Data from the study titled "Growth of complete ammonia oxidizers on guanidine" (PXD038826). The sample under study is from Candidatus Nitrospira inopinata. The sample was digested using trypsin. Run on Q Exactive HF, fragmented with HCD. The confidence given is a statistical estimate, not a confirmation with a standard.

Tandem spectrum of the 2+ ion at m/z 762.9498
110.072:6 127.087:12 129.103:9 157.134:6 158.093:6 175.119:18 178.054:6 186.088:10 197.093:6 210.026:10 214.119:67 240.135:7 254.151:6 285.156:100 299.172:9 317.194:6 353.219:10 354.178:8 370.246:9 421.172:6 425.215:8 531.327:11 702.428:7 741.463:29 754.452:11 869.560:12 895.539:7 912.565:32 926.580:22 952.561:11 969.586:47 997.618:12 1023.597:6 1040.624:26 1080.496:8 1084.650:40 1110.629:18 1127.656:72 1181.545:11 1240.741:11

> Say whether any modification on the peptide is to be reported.
Yes - carbamylation on K10.

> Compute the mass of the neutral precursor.
The value is 1523.885 Da, the product of (m/z − 1.00728) and 2.

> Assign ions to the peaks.
175.119 y1 +R | 317.194 y3 +AA | 531.327 y5 +TL | 702.428 y6 +K[Carbamyl] | 912.565 y8 +PI | 969.586 y9 +G | 1040.624 y10 +A | 1127.656 y11 +S | 1240.741 y12 +I | 214.119 b2 +VN | 285.156 b3 +A | 158.093 y1-NH3 | 895.539 y8-NH3 | 952.561 y9-NH3 | 1023.597 y10-NH3 | 1110.629 y11-NH3 | 197.093 b2-NH3 | 186.088 int(NA) | 299.172 int(NAI)

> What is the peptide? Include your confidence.
VNAISAGPIK[Carbamyl]TLAAR (confidence 90%)

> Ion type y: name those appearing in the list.
y1, y3, y5, y6, y8, y9, y10, y11 and y12.

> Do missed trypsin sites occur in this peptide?
Zero missed sites.

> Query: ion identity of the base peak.
At m/z 285.156: b3, corresponding to the first 3 residues (VNA), charge 1+.